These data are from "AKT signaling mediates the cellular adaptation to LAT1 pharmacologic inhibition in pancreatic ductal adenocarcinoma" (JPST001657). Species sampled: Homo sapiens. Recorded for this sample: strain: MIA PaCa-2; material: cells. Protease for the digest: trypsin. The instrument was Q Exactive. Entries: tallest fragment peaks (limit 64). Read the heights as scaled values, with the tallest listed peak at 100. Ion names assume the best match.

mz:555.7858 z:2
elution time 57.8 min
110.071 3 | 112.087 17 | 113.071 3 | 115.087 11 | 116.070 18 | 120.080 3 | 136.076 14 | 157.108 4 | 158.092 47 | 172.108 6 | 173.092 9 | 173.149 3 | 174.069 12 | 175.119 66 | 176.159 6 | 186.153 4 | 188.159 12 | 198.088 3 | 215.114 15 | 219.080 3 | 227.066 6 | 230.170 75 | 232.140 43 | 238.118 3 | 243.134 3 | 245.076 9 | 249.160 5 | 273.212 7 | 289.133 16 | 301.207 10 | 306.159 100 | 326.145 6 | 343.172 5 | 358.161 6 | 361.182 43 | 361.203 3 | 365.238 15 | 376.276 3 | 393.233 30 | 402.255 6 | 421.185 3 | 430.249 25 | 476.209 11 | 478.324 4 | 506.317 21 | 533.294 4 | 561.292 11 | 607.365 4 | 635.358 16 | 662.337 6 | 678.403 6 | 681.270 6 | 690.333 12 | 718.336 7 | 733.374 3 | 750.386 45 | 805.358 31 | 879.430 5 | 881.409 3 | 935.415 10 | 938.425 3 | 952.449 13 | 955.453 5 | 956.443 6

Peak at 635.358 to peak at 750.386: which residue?
The two peaks differ by 115.028; this matches aspartate (D), residue mass 115.027.

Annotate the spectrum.
175.119,y1
232.140,y2
361.182,y3
476.209,y4
718.336,y6
393.233,b1
506.317,b2
635.358,b3
750.386,b4
879.430,b5
157.108,y1-18
158.092,y1-17
215.114,y2-17
343.172,y3-18
365.238,a1
478.324,a2
607.365,a3
227.066,int(ED-18)
243.134,int(LE)
245.076,int(ED)
358.161,int(LED)
112.087,Imm-R-17
136.076,Imm-Y
230.170,tag ion

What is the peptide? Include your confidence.
[TMT6plex]-YLEDEGR
Certainty: firm
Other possibilities: none
Further peaks fit a co-eluting peptide: [TMT6plex]-AEMEDMR, charge 2, m/z 555.76; its peaks: y2 306.159, y3 421.185, b2 430.249, b3 561.292, y5 681.270, b4 690.333, b5 805.358